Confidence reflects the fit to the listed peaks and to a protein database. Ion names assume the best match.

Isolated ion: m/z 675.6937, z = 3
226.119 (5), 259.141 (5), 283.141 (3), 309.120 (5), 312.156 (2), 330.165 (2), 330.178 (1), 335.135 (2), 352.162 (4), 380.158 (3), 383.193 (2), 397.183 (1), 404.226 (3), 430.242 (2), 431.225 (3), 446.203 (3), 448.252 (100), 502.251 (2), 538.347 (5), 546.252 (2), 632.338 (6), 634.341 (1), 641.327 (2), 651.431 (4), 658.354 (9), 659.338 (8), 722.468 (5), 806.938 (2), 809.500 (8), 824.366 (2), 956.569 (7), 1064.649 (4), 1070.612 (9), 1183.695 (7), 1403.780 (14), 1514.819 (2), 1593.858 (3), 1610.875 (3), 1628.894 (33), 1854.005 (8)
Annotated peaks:
ion	m/z
y14	1628.894
y12	1403.780
y9	1070.612
y7	809.500
y17	1854.005
y8	956.569
y10	1183.695
b4-NH3	309.120
internal-PGA	226.119
y6	722.468
y4	538.347
y5	651.431
internal-PQG	283.141
b5-NH3	380.158
y14-H2O	1610.875
internal-PQGY	446.203
y13-NH3	1514.819
b9-H2O	824.366
b5	397.183
Possible identities: {"NGPGAPQGYLNFSAIHLLR": "99%"}
Elemental formula: C92H141N27O25; Monoisotopic mass: 2024.0592 Da; Error: +0.0 ppm; Matched intensity: 44%; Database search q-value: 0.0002; Protein's organism: Saccharomyces cerevisiae

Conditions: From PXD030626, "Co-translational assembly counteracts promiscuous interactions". The sample was obtained from Saccharomyces cerevisiae. Experimental condition: material: affinity pull-down eluate. The sample was digested using trypsin. The data come from Orbitrap Fusion Lumos. Multiply charged fragments may be listed at their singly charged m/z, since the data were charge-deconvoluted.